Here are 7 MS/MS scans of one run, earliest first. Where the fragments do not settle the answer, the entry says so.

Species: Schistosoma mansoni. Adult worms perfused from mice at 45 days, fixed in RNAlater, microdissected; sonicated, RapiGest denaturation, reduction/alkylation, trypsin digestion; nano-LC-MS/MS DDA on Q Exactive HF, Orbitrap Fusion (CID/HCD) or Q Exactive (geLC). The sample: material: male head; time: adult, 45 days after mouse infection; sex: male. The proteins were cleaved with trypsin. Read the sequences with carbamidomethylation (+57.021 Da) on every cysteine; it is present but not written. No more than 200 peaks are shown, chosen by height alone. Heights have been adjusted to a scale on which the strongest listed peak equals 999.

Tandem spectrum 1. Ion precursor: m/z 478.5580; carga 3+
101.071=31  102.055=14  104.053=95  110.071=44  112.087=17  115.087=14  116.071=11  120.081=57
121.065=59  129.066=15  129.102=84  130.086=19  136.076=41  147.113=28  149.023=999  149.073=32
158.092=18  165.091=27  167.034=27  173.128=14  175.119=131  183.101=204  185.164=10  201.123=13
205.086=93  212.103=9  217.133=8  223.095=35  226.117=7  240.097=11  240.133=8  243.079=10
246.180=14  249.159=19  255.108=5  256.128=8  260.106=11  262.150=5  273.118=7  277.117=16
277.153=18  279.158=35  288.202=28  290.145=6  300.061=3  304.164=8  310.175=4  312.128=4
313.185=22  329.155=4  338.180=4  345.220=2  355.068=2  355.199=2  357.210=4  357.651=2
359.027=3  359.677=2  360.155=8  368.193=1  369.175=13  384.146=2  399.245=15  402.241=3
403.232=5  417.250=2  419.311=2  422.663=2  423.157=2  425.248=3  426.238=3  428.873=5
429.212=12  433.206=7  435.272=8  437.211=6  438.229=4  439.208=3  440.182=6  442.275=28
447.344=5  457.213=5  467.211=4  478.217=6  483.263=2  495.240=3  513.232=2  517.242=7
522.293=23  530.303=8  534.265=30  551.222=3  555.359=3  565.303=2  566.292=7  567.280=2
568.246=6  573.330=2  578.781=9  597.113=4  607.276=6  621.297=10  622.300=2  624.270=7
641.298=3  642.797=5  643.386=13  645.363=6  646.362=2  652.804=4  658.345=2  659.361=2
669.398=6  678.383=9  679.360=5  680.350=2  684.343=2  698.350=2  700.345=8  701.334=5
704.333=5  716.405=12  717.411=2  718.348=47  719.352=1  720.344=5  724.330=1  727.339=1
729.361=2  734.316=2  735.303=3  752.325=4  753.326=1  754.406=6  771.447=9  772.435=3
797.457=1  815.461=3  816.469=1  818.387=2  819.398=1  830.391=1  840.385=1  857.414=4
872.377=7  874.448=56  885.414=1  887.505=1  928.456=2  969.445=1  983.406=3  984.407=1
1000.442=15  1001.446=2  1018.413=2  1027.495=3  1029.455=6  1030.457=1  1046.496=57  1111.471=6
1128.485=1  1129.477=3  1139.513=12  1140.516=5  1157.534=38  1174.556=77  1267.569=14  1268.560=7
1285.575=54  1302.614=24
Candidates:
1. MQQGDRPSPFDR [almost certain]
Theoretical neutral mass: 1432.6517 Da; Explained intensity: 24%; Bonds covered: 11 of 11; Order taken from the database: none
Fragment ions: 175.119 (y1), 290.145 (y2), 437.211 (y3), 534.265 (y4), 621.297 (y5), 718.348 (y6), 359.677 (y6(2+)), 874.448 (y7), 495.240 (y8(2+)), 1046.496 (y9), 1174.556 (y10), 1302.614 (y11), 260.106 (b2), 158.092 (y1-NH3), 273.118 (y2-NH3), 517.242 (y4-NH3), 700.345 (y6-H2O), 429.212 (y7-NH3(2+)), 1157.534 (y10-NH3), 578.781 (y10-H2O(2+)), 243.079 (b2-NH3), 329.155 (internal GDR), 360.155 (internal PFD), 457.213 (internal QGDR), 101.071 (immonium Q), 104.053 (immonium M), 112.087 (immonium R-NH3), 120.081 (immonium F), 622.300 (y5 M+1), 719.352 (y6 M+1)

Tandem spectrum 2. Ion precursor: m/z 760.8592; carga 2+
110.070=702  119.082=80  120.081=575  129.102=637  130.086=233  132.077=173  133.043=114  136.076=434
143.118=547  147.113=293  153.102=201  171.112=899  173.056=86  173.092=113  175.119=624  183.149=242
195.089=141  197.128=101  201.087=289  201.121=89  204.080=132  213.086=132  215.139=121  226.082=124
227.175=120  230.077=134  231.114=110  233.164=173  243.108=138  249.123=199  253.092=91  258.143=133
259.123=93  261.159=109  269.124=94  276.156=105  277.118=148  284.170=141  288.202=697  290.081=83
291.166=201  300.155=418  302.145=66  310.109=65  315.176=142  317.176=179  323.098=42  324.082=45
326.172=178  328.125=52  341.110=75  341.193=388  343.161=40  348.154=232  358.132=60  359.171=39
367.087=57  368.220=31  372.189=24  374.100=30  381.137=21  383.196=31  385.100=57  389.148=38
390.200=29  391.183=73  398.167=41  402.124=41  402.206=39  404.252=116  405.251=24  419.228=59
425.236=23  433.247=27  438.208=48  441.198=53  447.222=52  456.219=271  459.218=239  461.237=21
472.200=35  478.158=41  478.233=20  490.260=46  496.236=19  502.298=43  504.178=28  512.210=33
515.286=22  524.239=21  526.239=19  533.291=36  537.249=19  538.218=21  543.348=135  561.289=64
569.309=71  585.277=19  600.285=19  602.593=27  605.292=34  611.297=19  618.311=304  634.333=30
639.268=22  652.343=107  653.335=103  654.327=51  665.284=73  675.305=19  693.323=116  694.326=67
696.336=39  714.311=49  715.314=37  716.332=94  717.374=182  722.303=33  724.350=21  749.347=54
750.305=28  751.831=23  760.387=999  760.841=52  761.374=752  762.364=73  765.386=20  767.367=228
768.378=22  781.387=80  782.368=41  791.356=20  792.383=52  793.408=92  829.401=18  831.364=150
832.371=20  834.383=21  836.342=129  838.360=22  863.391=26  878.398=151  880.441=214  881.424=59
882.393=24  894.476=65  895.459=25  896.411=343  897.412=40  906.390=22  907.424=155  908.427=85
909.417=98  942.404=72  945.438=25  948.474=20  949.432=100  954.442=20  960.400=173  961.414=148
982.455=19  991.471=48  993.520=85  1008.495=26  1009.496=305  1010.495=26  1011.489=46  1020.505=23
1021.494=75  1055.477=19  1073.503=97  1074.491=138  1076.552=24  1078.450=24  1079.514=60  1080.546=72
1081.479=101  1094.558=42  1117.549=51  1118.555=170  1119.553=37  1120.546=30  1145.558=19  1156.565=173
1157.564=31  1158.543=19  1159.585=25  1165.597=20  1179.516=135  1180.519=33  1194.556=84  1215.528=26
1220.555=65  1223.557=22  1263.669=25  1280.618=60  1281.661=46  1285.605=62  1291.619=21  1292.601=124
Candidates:
1. VAEFLEDM(+15.99)IDGHK isolated at M+1 [almost certain]
Theoretical neutral mass: 1518.7024 Da; Explained intensity: 36%; Bonds covered: 11 of 12; Order taken from the database: V1-A2
Fragment ions: 147.113 (y1), 284.170 (y2), 341.193 (y3), 456.219 (y4), 569.309 (y5), 716.332 (y6), 831.364 (y7), 960.400 (y8), 1073.503 (y9), 537.249 (y9(2+)), 1220.555 (y10), 675.305 (y11(2+)), 171.112 (b2), 300.155 (b3), 447.222 (b4), 1179.516 (b10), 129.102 (y1-H2O), 130.086 (y1-NH3), 438.208 (y4-H2O), 652.343 (y6-CH4SO), 767.367 (y7-CH4SO), 896.411 (y8-CH4SO), 942.404 (y8-H2O), 472.200 (y8-NH3(2+)), 1009.496 (y9-CH4SO), 1055.477 (y9-H2O), 1156.565 (y10-CH4SO), 1285.605 (y11-CH4SO), 153.102 (b2-H2O), 143.118 (a2), 419.228 (a4), 751.831 (precursor-NH3(2+)), 348.154 (internal AEF), 372.189 (internal EFL-H2O), 390.200 (internal EFL), 461.237 (internal AEFL), 110.070 (immonium H), 120.081 (immonium F), 768.378 (y7-CH4SO M+1), 832.371 (y7 M+1), 897.412 (y8-CH4SO M+1), 1010.495 (y9-CH4SO M+1), 1157.564 (y10-CH4SO M+1), 1180.519 (b10 M+1)

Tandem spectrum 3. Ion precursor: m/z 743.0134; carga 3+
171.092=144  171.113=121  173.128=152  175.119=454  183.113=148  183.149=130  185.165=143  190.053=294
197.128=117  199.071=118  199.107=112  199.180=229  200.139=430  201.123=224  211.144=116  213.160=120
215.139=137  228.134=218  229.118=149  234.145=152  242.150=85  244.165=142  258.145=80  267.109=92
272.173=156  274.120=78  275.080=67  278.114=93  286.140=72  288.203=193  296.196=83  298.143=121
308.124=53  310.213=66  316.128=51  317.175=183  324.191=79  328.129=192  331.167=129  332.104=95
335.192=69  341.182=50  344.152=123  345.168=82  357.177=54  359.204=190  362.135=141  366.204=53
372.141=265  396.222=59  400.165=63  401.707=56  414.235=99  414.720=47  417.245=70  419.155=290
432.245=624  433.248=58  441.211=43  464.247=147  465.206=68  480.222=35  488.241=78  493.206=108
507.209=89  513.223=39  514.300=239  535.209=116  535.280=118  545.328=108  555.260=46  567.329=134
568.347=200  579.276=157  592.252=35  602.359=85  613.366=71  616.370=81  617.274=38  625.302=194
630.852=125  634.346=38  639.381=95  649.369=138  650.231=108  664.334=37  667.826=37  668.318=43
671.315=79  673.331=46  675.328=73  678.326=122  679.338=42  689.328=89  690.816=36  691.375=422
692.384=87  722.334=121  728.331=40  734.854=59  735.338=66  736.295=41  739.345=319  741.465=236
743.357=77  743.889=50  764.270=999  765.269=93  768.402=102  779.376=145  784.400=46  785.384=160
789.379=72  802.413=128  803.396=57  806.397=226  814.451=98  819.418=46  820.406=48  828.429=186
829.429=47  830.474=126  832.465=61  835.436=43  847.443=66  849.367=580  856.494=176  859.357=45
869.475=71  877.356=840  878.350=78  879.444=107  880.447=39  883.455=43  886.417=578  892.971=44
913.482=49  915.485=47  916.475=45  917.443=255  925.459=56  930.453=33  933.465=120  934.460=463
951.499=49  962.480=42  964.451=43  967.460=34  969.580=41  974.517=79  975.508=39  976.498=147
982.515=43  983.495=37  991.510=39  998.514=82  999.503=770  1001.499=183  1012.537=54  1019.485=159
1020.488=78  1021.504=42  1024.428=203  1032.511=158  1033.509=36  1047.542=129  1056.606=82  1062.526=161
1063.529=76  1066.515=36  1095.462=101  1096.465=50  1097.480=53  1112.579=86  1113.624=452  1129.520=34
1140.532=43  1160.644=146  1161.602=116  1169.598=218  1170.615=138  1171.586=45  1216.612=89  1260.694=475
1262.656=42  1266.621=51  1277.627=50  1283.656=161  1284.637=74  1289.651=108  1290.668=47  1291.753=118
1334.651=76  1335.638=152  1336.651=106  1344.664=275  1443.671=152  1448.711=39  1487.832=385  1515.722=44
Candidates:
1. HN(-17.03)HYDNIFALGDCAALPTSK [more likely than not]
Fragment ions: 234.145 (y2), 335.192 (y3), 432.245 (y4), 545.328 (y5), 616.370 (y6), 847.443 (y8), 1019.485 (y10), 372.141 (b3), 535.209 (b4), 650.231 (b5), 764.270 (b6), 877.356 (b7), 1024.428 (b8), 1095.462 (b9), 414.235 (y4-H2O), 859.357 (b7-H2O), 507.209 (a4), 849.367 (a7), 433.248 (y4 M+1), 765.269 (b6 M+1), 1020.488 (y10 M+1), 1096.465 (b9 M+1)

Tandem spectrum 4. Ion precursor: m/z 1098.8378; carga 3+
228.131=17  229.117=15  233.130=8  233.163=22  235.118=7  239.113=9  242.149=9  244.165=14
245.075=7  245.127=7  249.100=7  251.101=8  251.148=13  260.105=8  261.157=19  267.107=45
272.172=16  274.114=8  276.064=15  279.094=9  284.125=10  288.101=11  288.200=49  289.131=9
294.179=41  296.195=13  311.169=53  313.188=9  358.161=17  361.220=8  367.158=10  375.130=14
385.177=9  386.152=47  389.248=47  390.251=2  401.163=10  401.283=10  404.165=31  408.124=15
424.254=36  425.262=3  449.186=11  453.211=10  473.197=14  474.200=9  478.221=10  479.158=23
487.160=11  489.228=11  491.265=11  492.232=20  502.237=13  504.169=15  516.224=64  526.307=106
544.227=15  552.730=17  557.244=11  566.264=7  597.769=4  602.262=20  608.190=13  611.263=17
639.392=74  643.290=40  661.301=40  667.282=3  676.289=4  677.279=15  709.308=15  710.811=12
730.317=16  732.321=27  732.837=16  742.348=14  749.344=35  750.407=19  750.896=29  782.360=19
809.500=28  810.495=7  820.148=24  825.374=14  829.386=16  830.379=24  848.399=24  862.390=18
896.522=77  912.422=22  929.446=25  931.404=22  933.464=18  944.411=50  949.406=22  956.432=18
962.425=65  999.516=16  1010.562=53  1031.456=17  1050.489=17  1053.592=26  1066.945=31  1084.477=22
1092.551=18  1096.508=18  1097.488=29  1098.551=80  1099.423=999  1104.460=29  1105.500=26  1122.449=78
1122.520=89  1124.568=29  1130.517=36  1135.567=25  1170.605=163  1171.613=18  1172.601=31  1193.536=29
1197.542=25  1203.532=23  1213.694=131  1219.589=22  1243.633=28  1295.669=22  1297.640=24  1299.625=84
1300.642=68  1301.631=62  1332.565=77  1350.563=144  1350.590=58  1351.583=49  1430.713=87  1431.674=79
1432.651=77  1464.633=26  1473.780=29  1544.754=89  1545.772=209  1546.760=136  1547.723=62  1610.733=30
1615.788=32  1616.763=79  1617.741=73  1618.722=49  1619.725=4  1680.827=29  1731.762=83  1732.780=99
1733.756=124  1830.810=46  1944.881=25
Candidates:
1. EHHGTVSVDCVELVDADMECNSGIIHTIR isolated at M+1 [almost certain]
Theoretical neutral mass: 3292.4911 Da; Explained intensity: 32%; Bonds covered: 19 of 28; Order taken from the database: E1-H2, G4-V6, S7-D9, A16-M18, G23-I24, I28-R29
Fragment ions: 288.200 (y2), 389.248 (y3), 526.307 (y4), 639.392 (y5), 809.500 (y7), 896.522 (y8), 1010.562 (y9), 1170.605 (y10), 1299.625 (y11), 1616.763 (y14), 1731.762 (y15), 1830.810 (y16), 267.107 (b2), 404.165 (b3), 661.301 (b6), 962.425 (b9), 1122.449 (b10), 611.263 (b11(2+)), 1350.563 (b12), 732.321 (b13(2+)), 249.100 (b2-H2O), 386.152 (b3-H2O), 544.227 (b5-H2O), 643.290 (b6-H2O), 730.317 (b7-H2O), 829.386 (b8-H2O), 944.411 (b9-H2O), 1104.460 (b10-H2O), 552.730 (b10-H2O(2+)), 1203.532 (b11-H2O), 602.262 (b11-H2O(2+)), 1332.565 (b12-H2O), 830.379 (b15-H2O(2+)), 239.113 (a2), 229.117 (internal VE), 251.148 (internal IH), 260.105 (internal CV), 276.064 (internal DC), 375.130 (internal VDC), 401.163 (internal VDAD), 474.200 (internal VDCV), 504.169 (internal DCVE), 390.251 (y3 M+1), 1171.613 (y10 M+1), 1732.780 (y15 M+1)

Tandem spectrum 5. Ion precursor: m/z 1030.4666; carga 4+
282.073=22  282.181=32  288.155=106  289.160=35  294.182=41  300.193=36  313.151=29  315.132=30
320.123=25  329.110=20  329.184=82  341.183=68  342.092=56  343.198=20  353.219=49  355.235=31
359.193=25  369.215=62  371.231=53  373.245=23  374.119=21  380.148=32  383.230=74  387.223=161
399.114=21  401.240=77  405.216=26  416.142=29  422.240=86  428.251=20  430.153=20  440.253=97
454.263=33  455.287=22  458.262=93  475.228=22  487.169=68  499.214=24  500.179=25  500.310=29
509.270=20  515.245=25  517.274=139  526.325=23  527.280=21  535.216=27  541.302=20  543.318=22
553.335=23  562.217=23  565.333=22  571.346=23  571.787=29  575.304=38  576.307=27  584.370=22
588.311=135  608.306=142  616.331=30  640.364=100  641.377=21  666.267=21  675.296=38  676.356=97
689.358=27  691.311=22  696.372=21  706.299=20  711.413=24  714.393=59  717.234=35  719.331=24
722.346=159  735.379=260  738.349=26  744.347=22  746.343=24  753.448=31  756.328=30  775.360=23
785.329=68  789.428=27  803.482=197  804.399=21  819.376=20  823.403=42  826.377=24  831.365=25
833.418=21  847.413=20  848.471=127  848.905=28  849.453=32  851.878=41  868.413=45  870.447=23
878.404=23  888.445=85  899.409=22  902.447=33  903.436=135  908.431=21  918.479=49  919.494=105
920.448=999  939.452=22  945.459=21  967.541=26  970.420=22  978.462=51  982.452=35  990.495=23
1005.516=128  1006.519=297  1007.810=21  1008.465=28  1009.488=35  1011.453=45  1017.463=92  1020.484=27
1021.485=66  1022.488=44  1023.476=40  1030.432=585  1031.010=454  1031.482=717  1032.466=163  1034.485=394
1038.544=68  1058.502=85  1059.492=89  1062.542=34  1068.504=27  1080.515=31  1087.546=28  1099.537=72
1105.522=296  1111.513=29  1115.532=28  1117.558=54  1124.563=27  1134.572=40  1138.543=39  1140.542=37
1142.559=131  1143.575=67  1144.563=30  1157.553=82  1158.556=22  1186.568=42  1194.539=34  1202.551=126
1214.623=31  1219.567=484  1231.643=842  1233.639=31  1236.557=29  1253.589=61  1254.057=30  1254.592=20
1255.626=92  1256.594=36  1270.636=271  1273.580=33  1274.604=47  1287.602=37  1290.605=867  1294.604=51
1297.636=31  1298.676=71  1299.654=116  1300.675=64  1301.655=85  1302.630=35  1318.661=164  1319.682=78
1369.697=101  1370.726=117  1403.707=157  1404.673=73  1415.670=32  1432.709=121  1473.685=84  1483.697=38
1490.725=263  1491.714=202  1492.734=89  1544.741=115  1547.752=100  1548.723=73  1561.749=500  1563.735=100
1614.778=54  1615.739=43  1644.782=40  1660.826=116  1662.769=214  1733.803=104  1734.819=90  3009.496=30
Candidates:
1. DQN(+0.98)GFFDSTQHHFEDKTDLLKEDDIHSEITGEEIK [about even]
Fragment ions: 575.304 (y5), 288.155 (y5(2+)), 676.356 (y6), 789.428 (y7), 918.479 (y8), 1005.516 (y9), 1142.559 (y10), 571.787 (y10(2+)), 1614.778 (y14), 1214.623 (y21(2+)), 416.142 (b4), 371.231 (y3-H2O), 1124.563 (y10-H2O), 1270.636 (y22-NH3(2+)), 1544.741 (y26-H2O(2+)), 342.092 (b3-NH3), 399.114 (b4-NH3), 576.307 (y5 M+1)

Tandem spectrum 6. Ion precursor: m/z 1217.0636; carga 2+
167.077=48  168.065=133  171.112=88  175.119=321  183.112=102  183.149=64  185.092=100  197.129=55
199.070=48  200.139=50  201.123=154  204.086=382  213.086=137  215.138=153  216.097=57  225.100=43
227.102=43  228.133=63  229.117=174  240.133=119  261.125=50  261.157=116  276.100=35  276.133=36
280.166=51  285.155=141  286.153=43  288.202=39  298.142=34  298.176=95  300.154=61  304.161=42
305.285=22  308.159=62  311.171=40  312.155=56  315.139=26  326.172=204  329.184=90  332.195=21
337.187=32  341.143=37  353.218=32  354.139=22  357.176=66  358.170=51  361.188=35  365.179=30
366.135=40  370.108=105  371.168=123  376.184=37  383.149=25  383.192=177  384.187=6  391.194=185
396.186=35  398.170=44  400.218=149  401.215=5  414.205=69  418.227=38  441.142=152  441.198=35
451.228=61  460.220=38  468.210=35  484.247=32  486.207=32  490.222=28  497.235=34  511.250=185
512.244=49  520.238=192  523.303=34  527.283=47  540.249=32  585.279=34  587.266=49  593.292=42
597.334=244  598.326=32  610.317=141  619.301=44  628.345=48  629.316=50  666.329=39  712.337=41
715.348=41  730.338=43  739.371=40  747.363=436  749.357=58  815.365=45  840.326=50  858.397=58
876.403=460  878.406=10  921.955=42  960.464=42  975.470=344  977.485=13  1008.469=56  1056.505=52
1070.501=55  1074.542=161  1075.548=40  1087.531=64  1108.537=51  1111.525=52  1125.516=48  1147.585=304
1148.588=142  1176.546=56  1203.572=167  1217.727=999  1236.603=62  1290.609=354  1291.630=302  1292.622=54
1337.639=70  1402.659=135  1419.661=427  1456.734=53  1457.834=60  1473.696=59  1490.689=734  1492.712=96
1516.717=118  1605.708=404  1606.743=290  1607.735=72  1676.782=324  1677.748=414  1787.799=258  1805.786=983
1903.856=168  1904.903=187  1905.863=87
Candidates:
1. ETLGQVEADAESEVVEQVESER [almost certain]
Theoretical neutral mass: 2432.1191 Da; Explained intensity: 53%; Bonds covered: 17 of 21; Order taken from the database: E1-Q5
Fragment ions: 175.119 (y1), 304.161 (y2), 391.194 (y3), 520.238 (y4), 619.301 (y5), 747.363 (y6), 876.403 (y7), 975.470 (y8), 1074.542 (y9), 1203.572 (y10), 1290.609 (y11), 1419.661 (y12), 1490.689 (y13), 1605.708 (y14), 1676.782 (y15), 1805.786 (y16), 1904.903 (y17), 286.153 (y2-H2O), 730.338 (y6-NH3), 858.397 (y7-H2O), 1402.659 (y12-NH3), 1473.696 (y13-NH3), 1787.799 (y16-H2O), 1008.469 (y18-NH3(2+)), 213.086 (b2-H2O), 326.172 (b3-H2O), 383.192 (b4-H2O), 511.250 (b5-H2O), 512.244 (b5-NH3), 610.317 (b6-H2O), 739.371 (b7-H2O), 1125.516 (b11-H2O), 171.112 (internal LG), 197.129 (internal TL-H2O), 200.139 (internal QV-CO), 201.123 (internal VE-CO), 215.138 (internal TL), 228.133 (internal QV), 229.117 (internal VE), 285.155 (internal GQV), 300.154 (internal VEA), 357.176 (internal QVE), 400.218 (internal TLGQ), 1075.548 (y9 M+1)

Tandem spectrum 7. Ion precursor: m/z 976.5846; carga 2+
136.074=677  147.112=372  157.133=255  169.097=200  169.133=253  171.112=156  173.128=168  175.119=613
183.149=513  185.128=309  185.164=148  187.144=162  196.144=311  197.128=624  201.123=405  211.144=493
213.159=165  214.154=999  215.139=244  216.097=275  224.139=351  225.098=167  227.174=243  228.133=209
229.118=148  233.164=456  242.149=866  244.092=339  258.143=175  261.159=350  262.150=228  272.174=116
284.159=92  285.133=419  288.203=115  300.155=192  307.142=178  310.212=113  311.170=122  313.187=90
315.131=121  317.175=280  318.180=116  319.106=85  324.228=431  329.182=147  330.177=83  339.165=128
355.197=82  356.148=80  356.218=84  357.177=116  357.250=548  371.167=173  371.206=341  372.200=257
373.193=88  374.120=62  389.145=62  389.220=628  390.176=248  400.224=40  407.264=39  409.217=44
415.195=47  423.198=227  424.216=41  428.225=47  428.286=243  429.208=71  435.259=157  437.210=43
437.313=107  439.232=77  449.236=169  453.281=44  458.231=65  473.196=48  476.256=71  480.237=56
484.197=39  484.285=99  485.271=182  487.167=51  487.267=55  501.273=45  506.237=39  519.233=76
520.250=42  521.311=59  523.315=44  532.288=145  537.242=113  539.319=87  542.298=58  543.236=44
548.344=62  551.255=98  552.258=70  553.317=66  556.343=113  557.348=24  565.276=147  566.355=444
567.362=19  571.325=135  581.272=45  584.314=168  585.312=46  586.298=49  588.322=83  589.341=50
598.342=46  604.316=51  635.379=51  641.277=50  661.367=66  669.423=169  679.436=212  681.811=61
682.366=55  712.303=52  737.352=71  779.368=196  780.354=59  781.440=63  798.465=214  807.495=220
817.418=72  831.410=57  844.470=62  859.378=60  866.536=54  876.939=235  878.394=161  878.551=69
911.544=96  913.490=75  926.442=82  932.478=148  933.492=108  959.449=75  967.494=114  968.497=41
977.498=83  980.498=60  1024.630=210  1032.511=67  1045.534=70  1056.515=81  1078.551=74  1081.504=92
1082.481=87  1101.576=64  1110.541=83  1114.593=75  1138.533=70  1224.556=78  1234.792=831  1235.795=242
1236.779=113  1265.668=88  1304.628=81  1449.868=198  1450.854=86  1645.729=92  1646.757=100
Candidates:
1. QIFLSQPILLELQAPLK isolated at M+1 [almost certain]
Theoretical neutral mass: 1950.1554 Da; Explained intensity: 32%; Bonds covered: 13 of 16; Order taken from the database: Q1-I2, P7-I8, P15-L16
Fragment ions: 147.112 (y1), 357.250 (y3), 428.286 (y4), 556.343 (y5), 669.423 (y6), 798.465 (y7), 911.544 (y8), 1024.630 (y9), 1234.792 (y11), 1449.868 (y13), 242.149 (b2), 389.220 (b3), 589.341 (b5), 539.319 (y5-NH3), 781.440 (y7-NH3), 224.139 (b2-H2O), 371.206 (b3-H2O), 484.285 (b4-H2O), 485.271 (b4-NH3), 571.325 (b5-H2O), 214.154 (a2), 311.170 (internal LSQ-H2O), 313.187 (internal LQA), 324.228 (internal PIL), 329.182 (internal LSQ), 356.218 (internal LLE), 437.313 (internal PILL), 566.355 (internal PILLE), 679.436 (internal PILLEL), 557.348 (y5 M+1), 567.362 (internal PILLE M+1), 1235.795 (y11 M+1)